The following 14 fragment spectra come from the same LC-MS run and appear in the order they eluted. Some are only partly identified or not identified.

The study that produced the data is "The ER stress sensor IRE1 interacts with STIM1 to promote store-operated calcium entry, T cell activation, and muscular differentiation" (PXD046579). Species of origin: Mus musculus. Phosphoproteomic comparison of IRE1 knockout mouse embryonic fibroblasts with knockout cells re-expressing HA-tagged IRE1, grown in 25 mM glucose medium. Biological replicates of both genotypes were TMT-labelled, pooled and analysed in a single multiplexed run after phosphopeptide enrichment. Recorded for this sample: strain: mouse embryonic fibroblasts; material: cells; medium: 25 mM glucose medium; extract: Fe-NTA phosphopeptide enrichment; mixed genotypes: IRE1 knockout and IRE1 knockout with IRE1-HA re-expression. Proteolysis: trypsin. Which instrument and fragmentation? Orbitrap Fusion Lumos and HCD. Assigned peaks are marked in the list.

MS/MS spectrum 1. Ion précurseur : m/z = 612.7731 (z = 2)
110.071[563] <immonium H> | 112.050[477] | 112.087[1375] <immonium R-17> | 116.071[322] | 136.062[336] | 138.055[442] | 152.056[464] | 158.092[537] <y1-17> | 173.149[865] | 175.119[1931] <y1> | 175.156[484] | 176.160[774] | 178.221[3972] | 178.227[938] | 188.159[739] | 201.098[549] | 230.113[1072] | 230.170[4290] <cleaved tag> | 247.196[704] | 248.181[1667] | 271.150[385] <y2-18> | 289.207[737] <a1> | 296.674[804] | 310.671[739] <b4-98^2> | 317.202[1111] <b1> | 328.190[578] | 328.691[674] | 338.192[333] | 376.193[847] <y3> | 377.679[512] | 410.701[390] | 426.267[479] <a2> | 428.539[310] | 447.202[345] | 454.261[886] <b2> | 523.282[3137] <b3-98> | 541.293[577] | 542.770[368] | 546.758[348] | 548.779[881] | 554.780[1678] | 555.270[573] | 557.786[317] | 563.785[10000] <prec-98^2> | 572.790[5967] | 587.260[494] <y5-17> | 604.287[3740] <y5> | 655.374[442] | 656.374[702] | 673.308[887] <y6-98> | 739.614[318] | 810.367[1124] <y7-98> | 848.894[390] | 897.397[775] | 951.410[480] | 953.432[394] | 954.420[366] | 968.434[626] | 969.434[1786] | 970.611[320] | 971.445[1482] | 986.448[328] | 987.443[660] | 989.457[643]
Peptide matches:
1. (tmt)-SHS(ph)PMSNR (99%)
Calculated monoisotopic mass: 1223.5321 Da

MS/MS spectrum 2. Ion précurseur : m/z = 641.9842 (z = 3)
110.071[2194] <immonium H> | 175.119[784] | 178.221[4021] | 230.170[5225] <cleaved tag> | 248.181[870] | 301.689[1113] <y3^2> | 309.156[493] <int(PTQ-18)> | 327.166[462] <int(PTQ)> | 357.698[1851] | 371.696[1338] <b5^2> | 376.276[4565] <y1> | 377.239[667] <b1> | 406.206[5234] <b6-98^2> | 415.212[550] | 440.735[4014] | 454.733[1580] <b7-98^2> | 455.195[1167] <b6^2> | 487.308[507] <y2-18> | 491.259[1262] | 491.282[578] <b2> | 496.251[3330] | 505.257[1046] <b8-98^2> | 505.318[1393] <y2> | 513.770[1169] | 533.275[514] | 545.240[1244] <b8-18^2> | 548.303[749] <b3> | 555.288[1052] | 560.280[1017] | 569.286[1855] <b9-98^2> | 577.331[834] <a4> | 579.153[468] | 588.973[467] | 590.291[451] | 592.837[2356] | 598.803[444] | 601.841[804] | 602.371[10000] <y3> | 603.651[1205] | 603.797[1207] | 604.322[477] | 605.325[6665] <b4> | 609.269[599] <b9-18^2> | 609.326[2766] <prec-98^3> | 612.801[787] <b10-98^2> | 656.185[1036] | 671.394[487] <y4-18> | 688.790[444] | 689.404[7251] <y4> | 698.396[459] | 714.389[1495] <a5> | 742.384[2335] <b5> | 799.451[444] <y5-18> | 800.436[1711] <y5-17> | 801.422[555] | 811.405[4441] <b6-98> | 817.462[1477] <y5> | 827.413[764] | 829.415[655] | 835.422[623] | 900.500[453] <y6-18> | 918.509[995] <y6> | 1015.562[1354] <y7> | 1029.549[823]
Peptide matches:
1. (tmt)-FNGGHS(ph)PTQSPEK(tmt) (99%)
Calculated monoisotopic mass: 1922.9293 Da

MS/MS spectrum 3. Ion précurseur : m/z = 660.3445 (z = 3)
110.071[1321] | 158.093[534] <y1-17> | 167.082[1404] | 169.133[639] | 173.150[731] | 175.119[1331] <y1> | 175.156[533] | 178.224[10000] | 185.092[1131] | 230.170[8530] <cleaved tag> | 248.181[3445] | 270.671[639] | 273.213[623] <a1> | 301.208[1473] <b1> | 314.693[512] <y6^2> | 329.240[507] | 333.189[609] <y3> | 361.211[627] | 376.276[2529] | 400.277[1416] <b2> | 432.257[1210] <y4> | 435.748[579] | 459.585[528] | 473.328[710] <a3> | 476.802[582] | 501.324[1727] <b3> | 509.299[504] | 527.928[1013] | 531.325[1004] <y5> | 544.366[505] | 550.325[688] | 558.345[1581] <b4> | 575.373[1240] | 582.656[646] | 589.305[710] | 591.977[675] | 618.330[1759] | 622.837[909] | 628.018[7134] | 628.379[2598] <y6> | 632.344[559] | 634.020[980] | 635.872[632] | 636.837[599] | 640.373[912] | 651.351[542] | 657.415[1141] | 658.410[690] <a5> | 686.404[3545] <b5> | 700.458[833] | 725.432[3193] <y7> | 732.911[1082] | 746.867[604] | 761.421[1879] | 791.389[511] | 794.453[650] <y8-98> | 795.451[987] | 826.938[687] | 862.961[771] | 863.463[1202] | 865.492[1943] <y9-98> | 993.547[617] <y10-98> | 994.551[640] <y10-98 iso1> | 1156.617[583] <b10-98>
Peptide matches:
1. (tmt)-AVTGQTTQAS(ph)PPVVTGR (95%)
Calculated monoisotopic mass: 1978.0088 Da

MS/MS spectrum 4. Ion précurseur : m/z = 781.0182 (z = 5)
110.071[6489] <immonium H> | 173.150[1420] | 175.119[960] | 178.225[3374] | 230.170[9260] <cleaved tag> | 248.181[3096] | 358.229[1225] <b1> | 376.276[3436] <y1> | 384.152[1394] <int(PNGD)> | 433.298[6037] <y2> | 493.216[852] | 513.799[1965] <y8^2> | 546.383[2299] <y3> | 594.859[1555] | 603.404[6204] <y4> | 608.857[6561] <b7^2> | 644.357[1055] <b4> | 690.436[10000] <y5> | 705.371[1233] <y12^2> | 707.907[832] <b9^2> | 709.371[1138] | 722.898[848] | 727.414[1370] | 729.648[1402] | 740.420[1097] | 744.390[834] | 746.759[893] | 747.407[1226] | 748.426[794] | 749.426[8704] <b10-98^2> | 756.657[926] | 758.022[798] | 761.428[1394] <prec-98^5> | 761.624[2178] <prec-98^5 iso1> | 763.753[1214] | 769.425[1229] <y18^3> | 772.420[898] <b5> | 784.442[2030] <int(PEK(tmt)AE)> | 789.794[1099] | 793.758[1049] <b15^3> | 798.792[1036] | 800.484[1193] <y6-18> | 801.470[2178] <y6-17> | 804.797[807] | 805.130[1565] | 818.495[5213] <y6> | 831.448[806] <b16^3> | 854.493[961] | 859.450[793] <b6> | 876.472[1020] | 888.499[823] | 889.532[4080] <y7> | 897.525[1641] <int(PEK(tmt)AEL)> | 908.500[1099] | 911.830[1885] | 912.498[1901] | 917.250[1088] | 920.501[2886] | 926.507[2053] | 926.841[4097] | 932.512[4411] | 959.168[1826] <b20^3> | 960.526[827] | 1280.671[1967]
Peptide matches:
1. (tmt)-QSQAQSK(tmt)PTT(ph)PEK(tmt)AELPNGDHAQSGLGK(tmt) (95%)
Calculated monoisotopic mass: 3900.0554 Da

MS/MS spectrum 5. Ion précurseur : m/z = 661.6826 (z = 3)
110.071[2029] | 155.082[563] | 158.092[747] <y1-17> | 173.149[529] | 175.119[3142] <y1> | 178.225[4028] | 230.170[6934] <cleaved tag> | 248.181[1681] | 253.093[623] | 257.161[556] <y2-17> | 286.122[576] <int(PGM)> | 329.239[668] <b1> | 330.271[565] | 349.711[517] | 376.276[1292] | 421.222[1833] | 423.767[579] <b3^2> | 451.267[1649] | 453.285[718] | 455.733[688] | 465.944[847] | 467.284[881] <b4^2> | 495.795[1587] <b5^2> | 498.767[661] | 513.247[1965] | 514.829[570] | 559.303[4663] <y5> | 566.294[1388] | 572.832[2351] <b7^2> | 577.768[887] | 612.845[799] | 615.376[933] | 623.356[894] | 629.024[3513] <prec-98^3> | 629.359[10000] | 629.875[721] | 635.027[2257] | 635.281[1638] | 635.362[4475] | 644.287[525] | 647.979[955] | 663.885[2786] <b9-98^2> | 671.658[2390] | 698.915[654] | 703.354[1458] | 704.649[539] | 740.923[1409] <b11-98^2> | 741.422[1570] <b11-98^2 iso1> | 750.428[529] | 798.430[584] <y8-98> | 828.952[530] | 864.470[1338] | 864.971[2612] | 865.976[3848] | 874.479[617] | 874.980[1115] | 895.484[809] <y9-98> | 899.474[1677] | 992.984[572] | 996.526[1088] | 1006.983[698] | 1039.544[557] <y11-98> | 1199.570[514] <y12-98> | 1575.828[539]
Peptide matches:
1. (tmt)-VK(tmt)C(cam)SGPGLS(ph)PGMVR (99%)
Calculated monoisotopic mass: 1982.0248 Da

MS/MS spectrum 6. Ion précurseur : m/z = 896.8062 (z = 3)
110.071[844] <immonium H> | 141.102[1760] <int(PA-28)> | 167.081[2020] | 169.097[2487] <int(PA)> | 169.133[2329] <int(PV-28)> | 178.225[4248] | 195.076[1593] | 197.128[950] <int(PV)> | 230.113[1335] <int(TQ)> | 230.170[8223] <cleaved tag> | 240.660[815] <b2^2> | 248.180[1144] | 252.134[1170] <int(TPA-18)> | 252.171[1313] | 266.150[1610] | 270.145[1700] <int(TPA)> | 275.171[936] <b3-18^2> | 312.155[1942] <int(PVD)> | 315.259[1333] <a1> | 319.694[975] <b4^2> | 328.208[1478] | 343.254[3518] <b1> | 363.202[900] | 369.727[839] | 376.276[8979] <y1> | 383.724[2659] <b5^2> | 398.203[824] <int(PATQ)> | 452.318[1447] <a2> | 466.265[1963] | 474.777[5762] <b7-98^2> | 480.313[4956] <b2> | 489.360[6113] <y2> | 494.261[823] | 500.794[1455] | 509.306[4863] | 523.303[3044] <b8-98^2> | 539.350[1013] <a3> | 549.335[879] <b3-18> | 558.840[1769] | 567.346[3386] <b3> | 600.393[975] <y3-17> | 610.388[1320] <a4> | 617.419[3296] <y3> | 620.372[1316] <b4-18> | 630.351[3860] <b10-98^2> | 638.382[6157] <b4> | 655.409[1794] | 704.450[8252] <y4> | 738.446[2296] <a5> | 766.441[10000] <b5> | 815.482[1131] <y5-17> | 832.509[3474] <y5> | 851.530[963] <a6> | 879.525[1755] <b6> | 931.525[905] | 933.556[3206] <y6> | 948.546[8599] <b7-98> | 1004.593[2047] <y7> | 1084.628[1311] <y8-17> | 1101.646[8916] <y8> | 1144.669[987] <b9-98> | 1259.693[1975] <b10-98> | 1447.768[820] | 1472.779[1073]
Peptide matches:
1. (tmt)-LHSAQLS(ph)PVDETPATQSQLK(tmt) (99%)
Calculated monoisotopic mass: 2687.3937 Da

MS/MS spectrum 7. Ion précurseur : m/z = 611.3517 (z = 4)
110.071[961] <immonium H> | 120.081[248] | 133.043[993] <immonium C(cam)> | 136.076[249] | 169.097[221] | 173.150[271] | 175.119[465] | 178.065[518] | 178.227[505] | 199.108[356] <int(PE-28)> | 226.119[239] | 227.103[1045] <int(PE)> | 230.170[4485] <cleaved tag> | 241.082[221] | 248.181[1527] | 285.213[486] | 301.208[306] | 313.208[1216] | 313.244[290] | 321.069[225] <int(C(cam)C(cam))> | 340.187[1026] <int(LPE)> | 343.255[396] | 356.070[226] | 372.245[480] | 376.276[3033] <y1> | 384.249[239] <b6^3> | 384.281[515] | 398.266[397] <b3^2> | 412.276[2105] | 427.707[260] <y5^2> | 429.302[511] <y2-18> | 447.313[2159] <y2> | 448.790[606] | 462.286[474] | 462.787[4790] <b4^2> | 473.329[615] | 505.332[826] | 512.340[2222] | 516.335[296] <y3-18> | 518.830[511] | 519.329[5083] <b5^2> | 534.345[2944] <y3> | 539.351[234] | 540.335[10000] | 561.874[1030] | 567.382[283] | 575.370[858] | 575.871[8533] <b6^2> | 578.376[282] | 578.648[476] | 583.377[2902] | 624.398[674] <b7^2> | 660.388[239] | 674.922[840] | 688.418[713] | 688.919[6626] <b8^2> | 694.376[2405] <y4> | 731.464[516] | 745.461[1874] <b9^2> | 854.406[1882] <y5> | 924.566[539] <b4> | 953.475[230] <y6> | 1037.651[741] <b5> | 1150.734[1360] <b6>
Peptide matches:
1. (tmt)-K(tmt)AHEILPELVC(cam)C(cam)SAK(tmt) (99%)
Calculated monoisotopic mass: 2441.3743 Da

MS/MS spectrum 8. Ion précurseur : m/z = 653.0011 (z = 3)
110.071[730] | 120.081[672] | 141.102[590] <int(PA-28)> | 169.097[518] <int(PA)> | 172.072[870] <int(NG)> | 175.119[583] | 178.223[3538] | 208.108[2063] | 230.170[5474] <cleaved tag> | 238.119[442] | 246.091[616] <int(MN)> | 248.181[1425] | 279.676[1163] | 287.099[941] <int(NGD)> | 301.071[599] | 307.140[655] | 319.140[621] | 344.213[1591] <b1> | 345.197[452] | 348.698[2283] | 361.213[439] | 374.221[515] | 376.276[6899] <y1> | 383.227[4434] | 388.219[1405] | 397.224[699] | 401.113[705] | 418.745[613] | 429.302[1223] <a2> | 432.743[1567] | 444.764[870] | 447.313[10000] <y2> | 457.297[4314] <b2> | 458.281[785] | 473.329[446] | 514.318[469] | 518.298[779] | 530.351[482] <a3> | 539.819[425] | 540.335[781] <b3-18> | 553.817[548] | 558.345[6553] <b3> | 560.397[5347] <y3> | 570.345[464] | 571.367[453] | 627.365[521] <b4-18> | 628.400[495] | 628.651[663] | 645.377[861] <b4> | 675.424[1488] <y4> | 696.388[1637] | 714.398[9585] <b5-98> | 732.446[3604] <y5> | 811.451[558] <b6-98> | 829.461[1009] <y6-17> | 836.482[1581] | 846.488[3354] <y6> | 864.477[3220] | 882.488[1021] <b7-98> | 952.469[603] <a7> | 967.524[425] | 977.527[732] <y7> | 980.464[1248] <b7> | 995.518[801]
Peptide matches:
1. (tmt)-NLTSS(ph)PAMNGDLAK(tmt) (98%)
Calculated monoisotopic mass: 1955.9793 Da

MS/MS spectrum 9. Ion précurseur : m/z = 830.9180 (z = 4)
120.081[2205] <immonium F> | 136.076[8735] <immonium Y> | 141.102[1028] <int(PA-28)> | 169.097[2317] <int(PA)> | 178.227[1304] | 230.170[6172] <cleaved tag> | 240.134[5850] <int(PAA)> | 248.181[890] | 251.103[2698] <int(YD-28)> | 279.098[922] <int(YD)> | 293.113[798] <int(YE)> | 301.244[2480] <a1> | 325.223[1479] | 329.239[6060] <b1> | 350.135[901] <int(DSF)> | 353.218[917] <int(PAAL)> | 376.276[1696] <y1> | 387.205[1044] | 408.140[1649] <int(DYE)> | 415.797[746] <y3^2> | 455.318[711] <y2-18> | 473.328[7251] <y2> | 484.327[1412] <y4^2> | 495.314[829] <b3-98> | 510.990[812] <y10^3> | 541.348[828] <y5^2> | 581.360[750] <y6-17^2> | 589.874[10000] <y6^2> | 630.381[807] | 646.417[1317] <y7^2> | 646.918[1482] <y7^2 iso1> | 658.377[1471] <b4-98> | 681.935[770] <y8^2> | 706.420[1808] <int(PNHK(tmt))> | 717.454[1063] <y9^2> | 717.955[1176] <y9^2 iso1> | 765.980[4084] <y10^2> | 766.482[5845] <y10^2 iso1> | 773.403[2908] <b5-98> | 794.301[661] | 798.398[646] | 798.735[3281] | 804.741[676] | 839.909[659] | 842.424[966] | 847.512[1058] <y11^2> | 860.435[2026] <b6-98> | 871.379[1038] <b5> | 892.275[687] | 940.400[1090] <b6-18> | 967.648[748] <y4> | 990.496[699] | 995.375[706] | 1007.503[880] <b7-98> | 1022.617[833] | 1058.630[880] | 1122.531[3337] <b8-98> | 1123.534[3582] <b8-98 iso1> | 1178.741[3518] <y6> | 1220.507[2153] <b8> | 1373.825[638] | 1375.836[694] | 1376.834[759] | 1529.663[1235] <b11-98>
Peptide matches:
1. (tmt)-VPS(ph)YDSFDYEDYPAALPNHK(tmt)PK(tmt) (99%)
Calculated monoisotopic mass: 3319.6411 Da

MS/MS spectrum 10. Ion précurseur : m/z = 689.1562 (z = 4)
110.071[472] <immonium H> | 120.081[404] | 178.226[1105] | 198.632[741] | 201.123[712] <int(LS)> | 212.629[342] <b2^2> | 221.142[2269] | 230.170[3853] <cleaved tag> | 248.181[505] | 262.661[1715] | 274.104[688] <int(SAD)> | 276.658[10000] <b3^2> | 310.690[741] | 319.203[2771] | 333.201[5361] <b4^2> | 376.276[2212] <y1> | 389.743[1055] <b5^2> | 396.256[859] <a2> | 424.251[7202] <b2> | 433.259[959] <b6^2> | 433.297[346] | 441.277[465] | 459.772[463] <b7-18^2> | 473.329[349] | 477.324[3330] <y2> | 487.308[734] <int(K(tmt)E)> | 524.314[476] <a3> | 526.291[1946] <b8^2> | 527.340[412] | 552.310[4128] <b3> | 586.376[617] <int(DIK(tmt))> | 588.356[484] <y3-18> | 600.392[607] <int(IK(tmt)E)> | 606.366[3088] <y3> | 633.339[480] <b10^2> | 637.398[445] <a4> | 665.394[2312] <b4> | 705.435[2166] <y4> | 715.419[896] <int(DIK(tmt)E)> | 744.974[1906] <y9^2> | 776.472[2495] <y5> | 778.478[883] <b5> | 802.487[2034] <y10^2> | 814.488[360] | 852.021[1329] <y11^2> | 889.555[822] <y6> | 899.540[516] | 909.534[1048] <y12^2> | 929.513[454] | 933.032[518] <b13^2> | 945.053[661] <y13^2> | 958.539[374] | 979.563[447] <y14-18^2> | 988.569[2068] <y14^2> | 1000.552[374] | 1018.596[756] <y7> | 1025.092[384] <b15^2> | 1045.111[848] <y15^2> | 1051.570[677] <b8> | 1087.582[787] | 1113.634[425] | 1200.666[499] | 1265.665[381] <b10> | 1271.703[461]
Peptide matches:
1. (tmt)-GHQLLSADVDIK(tmt)ELAVETK(tmt) (99%)
Calculated monoisotopic mass: 2752.5943 Da

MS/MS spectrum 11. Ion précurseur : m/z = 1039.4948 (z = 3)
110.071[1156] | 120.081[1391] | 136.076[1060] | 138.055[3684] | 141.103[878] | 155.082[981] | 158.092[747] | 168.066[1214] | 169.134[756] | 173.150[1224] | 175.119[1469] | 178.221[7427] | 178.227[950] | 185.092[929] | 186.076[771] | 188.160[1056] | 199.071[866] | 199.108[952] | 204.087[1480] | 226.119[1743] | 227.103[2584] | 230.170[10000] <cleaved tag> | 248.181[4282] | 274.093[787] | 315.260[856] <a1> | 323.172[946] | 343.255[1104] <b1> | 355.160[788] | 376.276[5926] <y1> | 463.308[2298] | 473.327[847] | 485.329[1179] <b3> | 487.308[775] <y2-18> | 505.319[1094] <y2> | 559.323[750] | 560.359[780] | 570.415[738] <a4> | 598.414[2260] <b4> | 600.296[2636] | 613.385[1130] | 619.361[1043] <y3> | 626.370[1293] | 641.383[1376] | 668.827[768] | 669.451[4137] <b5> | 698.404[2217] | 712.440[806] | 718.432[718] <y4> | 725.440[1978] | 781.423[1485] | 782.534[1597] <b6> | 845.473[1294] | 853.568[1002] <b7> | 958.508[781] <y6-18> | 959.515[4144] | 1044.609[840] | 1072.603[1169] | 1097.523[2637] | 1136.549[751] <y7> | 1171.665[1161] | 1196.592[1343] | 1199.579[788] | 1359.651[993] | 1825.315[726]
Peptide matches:
1. (tmt)-LAALALAS(ph)SENSSTPEEC(cam)EEVNEK(tmt) (50%)
2. (tmt)-LAALALASS(ph)ENSSTPEEC(cam)EEVNEK(tmt) (20%)
3. (tmt)-LAALALASSENSST(ph)PEEC(cam)EEVNEK(tmt) (10%)
The peaks do not settle the modification site.

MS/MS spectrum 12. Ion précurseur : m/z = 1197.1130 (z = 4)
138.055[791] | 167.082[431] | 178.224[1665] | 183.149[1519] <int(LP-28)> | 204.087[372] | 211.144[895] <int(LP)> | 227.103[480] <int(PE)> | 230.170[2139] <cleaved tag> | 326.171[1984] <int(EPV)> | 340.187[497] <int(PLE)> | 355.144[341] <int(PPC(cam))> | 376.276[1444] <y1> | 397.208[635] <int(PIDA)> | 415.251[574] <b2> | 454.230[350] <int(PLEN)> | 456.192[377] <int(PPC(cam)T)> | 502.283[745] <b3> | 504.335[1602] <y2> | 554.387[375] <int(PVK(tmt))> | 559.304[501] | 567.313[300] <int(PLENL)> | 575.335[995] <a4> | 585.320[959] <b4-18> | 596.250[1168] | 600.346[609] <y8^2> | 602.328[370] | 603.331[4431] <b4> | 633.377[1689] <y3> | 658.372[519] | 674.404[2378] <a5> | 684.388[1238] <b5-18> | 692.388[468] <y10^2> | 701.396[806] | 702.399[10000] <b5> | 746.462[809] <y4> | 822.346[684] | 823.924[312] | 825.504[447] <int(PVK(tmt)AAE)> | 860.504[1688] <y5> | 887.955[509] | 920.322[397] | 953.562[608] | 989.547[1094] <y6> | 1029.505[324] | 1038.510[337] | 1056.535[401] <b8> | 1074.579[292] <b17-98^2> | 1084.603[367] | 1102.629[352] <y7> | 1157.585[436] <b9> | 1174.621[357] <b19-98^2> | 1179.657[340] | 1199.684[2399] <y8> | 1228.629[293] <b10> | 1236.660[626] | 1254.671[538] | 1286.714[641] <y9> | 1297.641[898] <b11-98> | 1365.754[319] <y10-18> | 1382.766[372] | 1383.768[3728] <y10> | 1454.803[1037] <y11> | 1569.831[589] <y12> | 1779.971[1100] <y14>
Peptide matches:
1. (tmt)-GQSTVPPC(cam)TAS(ph)PEPVK(tmt)AAEQMSTLPIDAPSPLENLEQK(tmt) (98%)
Calculated monoisotopic mass: 4784.4262 Da

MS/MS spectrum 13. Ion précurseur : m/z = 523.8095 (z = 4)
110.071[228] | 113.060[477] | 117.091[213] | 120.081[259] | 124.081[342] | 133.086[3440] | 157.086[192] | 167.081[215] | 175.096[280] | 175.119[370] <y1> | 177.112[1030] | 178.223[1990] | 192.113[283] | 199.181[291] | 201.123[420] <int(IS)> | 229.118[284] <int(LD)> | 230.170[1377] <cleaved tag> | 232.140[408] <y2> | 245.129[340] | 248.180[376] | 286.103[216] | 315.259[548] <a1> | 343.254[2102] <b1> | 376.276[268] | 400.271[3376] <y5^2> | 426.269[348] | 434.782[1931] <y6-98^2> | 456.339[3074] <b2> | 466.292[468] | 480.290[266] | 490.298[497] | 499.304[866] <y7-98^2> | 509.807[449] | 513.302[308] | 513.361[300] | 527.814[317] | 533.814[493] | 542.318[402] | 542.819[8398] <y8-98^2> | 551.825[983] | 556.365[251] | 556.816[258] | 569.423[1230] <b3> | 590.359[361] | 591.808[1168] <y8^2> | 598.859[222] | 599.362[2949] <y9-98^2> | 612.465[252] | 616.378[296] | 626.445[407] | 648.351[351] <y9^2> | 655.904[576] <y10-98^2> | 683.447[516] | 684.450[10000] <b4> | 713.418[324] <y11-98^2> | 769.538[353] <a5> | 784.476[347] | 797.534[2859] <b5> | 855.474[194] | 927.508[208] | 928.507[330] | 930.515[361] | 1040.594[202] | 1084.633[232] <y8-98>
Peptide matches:
1. (tmt)-IILDLISES(ph)PIK(tmt)GR (99%)
Calculated monoisotopic mass: 2091.2110 Da

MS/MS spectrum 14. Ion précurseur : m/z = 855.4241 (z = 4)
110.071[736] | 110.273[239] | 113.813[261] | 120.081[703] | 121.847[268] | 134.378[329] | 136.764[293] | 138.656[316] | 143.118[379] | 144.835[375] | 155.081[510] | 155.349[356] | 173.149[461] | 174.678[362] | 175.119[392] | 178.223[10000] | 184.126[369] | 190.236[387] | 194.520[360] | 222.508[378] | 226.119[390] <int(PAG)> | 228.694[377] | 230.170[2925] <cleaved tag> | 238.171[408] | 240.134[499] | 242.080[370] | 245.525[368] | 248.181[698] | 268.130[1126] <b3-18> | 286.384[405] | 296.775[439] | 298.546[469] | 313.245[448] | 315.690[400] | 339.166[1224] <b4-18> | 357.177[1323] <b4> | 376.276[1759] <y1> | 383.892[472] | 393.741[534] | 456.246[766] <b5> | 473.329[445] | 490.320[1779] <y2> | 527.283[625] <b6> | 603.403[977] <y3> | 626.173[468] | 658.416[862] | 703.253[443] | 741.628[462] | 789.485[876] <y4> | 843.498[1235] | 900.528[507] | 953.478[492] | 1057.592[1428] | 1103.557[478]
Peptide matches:
1. (ac)-AATAVAAGTGS(ph)PAGTESAEGGPGAAAALELWLNK(tmt) (45%)
2. (ac)-AATAVAAGTGSPAGTES(ph)AEGGPGAAAALELWLNK(tmt) (5%)
The peaks do not settle the modification site.